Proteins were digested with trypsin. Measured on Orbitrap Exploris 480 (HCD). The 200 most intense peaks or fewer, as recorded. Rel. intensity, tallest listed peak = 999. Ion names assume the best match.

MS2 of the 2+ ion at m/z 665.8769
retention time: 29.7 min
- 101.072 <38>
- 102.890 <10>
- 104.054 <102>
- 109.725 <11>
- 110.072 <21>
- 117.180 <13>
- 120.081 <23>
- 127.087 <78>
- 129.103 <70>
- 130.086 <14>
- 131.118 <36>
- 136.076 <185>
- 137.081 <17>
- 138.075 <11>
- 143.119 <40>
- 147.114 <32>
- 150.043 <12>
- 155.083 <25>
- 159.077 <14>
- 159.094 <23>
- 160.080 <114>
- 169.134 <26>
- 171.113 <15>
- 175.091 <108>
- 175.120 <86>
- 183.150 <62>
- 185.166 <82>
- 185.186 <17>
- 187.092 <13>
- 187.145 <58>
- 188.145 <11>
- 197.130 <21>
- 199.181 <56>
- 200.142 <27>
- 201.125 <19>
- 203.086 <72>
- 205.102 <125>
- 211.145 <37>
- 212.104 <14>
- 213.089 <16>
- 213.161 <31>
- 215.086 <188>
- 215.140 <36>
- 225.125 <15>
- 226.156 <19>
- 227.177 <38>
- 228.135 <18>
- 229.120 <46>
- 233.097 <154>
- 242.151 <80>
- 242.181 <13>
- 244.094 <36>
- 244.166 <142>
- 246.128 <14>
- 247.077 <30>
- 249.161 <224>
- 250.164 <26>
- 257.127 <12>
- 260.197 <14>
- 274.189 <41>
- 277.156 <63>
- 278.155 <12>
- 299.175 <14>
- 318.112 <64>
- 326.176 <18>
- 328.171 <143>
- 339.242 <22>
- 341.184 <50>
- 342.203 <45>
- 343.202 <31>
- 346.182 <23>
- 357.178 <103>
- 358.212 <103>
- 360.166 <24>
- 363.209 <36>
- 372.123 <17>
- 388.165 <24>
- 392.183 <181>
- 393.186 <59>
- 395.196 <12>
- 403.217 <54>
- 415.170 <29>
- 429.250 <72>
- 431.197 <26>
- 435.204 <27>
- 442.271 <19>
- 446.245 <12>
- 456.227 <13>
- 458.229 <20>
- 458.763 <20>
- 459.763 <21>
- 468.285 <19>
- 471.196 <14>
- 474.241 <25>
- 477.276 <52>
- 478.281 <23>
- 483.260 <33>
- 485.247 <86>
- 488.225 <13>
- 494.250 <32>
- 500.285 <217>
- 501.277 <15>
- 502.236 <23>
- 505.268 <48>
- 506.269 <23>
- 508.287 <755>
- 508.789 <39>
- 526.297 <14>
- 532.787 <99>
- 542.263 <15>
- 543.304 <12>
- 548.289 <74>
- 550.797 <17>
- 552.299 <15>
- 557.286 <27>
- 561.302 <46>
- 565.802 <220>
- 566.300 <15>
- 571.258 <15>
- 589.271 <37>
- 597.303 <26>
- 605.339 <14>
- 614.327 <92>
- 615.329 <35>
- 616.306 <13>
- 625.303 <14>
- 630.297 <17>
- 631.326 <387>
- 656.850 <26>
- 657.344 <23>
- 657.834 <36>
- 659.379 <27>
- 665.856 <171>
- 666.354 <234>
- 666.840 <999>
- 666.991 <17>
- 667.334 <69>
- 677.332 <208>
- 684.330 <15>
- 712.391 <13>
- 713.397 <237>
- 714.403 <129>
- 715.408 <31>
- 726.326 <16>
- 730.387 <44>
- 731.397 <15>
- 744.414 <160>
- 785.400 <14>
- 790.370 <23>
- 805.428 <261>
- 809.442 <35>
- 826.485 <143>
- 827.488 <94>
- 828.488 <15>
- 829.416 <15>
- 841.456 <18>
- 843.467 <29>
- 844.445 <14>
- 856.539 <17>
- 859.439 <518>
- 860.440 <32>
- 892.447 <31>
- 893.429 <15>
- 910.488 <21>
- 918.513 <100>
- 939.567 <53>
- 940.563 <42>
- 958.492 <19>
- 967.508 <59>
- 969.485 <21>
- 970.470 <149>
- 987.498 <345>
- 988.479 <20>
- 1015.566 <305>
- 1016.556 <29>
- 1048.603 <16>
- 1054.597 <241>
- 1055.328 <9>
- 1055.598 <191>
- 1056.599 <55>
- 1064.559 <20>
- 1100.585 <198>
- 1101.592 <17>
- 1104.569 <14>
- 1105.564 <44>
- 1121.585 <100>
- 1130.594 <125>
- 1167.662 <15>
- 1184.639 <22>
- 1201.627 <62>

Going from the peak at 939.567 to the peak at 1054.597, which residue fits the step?
A residue mass of 115.027, that of aspartate (D), matches the observed gap of 115.030.

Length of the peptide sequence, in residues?
Its length is 11 residues.

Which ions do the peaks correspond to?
{"175.120": "y1", "274.189": "y2", "500.285": "y4", "614.327": "y5", "713.397": "y6", "826.485": "y7", "939.567": "y8", "1054.597": "y9", "277.156": "b2", "392.183": "b3", "505.268": "b4", "483.260": "y4-NH3", "597.303": "y5-NH3", "249.161": "a2", "477.276": "a4", "136.076": "Imm-Y", "137.081": "Imm-Y iso1", "250.164": "a2 iso1", "393.186": "b3 iso1", "478.281": "a4 iso1", "506.269": "b4 iso1", "615.329": "y5 iso1", "714.403": "y6 iso1", "715.408": "y6 iso2", "827.488": "y7 iso1", "828.488": "y7 iso2", "940.563": "y8 iso1", "1055.598": "y9 iso1", "1056.599": "y9 iso2"}

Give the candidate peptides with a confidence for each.
YIDLIVNPEVR
P(correct): 99%
Another precursor seems to contribute: AMDPLKELMER, 2+, precursor 666.84. Ions: b2 203.086, b3 318.112, b4 415.170, y3 435.204, y4 548.289, y5 677.332, y6 805.428, y7 918.513, y8 1015.566, y9 1130.594